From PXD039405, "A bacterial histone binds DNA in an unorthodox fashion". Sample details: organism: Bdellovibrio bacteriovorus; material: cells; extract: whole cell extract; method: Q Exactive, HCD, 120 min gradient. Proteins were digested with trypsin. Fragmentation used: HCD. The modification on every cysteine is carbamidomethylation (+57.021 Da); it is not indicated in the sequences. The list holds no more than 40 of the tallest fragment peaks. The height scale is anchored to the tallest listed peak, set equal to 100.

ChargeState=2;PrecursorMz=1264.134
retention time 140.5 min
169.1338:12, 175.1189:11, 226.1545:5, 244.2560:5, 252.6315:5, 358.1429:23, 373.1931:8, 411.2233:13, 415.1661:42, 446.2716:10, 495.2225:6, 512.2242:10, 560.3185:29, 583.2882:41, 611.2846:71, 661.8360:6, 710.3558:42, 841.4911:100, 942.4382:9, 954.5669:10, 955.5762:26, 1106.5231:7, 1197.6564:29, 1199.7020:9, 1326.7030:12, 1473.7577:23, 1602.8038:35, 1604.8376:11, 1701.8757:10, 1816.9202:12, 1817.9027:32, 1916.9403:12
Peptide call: QVMGPVVDVEFEGGELPAINSALR, very likely
Theoretical neutral mass: 2526.2788 Da; Matched intensity: 44%; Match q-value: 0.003; From protein: ATP synthase subunit beta (atpD, Q6MGM7); Protein's organism: Bdellovibrio bacteriovorus; Precursor neutral mass: 2526.253 Da; Order not fixed by the main ion series: Q1-V7, G13-E15, P17-I19, S21-L23
Assignments:
175.1189 y1+
411.2233 PVVD internal
446.2716 y4+
560.3185 y5+
841.4911 y8+
954.5669 y9+
1197.6564 y12+
1326.7030 y13+
1473.7577 y14+
1602.8038 y15+
1701.8757 y16+
1816.9202 y17+